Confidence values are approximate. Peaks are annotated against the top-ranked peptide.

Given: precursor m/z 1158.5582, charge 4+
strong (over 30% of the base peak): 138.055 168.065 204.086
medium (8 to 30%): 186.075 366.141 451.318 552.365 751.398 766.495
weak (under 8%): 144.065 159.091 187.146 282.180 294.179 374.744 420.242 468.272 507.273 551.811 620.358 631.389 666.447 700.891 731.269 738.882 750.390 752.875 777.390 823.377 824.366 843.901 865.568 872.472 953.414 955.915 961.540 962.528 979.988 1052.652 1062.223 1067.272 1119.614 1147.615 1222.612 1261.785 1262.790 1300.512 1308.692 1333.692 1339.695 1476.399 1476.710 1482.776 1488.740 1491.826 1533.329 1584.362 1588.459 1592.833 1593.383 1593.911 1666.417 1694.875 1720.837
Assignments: -
Leading candidate: unidentified
Precursor neutral mass: 4630.204 Da

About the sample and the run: Organism: Homo sapiens. Post-mortem spinal cord tissue from C9orf72 ALS patients treated with the antisense oligonucleotide BIIB078, untreated C9orf72 ALS cases and controls was profiled by global proteomics to assess target engagement and proteome changes. Samples were TMT-multiplexed in two batches, each fractionated offline by high-pH reversed-phase chromatography. Recorded for this sample: run type: fraction series; material: spinal cord tissue; extract: high-pH reversed-phase peptide fraction; fraction: 28. Cleavage enzyme: trypsin. MS2 spectra: HCD, acquired on Orbitrap Astral.